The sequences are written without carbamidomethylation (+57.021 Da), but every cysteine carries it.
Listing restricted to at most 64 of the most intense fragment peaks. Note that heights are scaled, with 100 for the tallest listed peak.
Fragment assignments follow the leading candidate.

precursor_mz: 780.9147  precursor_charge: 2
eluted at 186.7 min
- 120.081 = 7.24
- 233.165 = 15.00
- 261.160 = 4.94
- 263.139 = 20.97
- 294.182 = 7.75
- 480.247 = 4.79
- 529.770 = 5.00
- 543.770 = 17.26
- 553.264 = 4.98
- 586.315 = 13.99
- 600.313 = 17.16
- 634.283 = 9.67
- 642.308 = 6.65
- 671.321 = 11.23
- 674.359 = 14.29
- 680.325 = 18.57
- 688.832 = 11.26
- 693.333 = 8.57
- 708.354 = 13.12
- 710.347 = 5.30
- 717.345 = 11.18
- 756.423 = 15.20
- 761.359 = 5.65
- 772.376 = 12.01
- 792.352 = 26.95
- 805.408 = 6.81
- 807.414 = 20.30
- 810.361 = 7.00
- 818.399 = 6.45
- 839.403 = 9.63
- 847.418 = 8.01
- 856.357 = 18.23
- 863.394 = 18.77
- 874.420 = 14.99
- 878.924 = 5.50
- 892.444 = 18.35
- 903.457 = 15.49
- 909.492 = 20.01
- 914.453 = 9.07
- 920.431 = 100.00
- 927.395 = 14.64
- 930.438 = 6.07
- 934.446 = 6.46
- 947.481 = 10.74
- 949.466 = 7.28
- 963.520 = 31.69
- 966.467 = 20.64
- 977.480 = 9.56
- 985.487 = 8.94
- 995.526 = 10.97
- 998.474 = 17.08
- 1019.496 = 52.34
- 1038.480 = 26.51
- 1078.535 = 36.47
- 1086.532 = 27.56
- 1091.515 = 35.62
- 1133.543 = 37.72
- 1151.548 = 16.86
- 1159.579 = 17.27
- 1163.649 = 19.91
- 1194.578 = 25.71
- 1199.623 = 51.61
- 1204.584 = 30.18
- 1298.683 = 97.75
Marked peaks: F immonium (120.081) | y2 (263.139) | b11 2+ (543.770) | b12 2+ (600.313) | b7 (642.308) | b8-H2O (761.359) | b9 (892.444) | b10 (949.466) | b11 (1086.532) | b12 (1199.623) | b13 (1298.683)
Peptide: GPSSEALHIGHLVPF, probability 55%; none of these, probability 45%

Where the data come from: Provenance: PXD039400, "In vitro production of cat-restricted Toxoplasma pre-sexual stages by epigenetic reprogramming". Organisms in this study: Homo sapiens and Toxoplasma gondii RH. Experimental condition: strain: RH AP2XII-1 mAID / AP2XI-2 mAID; material: infected human foreskin fibroblast cells; genotype: AP2XII-1 and AP2XI-2 conditional double knockdown (auxin-inducible degron); treatment: indole-3-acetic acid (AP2 depletion); time: 48 h; medium: DMEM with 10% fetal bovine serum. The sample was digested using trypsin. The instrument in this experiment was Q Exactive HF.